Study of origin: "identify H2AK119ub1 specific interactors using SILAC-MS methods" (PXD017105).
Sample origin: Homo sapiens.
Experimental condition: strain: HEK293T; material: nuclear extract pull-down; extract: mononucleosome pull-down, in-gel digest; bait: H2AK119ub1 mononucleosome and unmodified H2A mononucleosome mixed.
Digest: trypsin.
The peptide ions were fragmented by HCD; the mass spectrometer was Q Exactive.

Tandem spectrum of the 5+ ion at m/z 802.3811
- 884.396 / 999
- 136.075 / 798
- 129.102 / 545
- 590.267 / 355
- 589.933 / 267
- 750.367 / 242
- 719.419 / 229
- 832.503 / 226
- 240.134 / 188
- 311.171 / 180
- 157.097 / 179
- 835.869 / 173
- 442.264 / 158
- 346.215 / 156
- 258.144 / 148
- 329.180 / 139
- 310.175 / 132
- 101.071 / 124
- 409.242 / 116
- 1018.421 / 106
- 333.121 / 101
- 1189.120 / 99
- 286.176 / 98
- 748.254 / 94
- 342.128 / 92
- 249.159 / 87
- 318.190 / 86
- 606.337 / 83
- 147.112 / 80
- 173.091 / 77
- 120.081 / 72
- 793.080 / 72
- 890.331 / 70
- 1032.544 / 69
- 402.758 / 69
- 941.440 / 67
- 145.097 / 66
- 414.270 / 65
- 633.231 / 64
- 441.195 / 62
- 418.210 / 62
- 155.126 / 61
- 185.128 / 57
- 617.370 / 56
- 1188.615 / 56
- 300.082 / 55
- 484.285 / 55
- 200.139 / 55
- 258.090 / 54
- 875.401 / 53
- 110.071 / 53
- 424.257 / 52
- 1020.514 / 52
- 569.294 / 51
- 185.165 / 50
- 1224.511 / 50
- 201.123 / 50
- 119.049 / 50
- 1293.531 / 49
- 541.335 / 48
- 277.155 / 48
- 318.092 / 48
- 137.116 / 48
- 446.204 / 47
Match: GVTALVSDAIHNDLQDDSLYLPPC[Carbamidomethyl]YDDAAKPEDVYK
Est. probability: 90%
Modified residues: carbamidomethylation on C24
Error: -2.3 ppm
Matched intensity: 73%
Backbone bonds with an ion: 11 of 35
Source protein: DNA-directed RNA polymerase I subunit RPA49 (POLR1E, Q9GZS1)
Observed mass: 4006.869 Da
Marked peaks:
- y1, 147.112
- y2, 310.175
- y3, 409.242
- y6, 750.367
- y14²⁺, 835.869
- y15²⁺, 884.396
- y15³⁺, 589.933
- b2, 157.097
- b3, 258.144
- b4, 329.180
- b5, 442.264
- b6, 541.335
- b3-H2O, 240.134
- b4-H2O, 311.171
- b5-H2O, 424.257
- a2, 129.102
- a5, 414.270
- internal TA-CO, 145.097
- internal TA, 173.091
- internal AL, 185.128
- internal AK, 200.139
- internal VT, 201.123
- internal LY-CO, 249.159
- internal PC[Carbamidomethyl], 258.090
- internal LY, 277.155
- internal TAL, 286.176
- internal DDS-H2O, 300.082
- internal DDS, 318.092
- internal PED, 342.128
- internal PEDV, 441.195
- internal PPC[Carbamidomethyl]YD, 633.231
- internal PPC[Carbamidomethyl]YDD, 748.254
- Q immonium, 101.071
- H immonium, 110.071
- Y immonium, 136.075
- y15³⁺ M+1, 590.267